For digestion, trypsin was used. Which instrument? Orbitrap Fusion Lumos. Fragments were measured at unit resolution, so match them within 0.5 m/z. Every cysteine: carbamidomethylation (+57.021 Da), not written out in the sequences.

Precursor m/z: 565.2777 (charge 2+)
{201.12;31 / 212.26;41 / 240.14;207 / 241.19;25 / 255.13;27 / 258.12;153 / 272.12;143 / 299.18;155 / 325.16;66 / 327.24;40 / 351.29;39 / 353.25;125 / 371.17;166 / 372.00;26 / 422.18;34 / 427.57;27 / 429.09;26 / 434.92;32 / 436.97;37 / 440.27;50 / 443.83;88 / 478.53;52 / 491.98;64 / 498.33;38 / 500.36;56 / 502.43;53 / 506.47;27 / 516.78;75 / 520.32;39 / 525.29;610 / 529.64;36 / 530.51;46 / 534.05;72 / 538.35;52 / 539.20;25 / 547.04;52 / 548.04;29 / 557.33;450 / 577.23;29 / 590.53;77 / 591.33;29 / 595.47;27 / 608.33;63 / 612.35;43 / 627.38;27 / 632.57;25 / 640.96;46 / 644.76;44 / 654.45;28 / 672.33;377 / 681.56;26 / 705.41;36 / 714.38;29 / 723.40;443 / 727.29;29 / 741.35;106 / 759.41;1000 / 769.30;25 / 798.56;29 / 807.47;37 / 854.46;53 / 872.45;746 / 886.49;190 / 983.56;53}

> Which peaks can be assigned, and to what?
240.14  b2-H2O
255.13  y2-NH3
258.12  b2
272.12  y2
353.25  y3-H2O or b3-H2O
371.17  b3 or y3
440.27  b4-H2O
500.36  y4
557.33  y5
612.35  b6-H2O
672.33  y6
741.35  b7-H2O or y7-H2O
759.41  y7
854.46  y8-H2O
872.45  y8
983.56  y9-NH3

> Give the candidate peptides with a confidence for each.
{"EQLSDGEVPR": "99%"}

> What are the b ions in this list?
b2.

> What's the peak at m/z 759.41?
The peak at m/z 759.41 belongs to y7, i.e. the last 7 residues (SDGEVPR), charge 1+.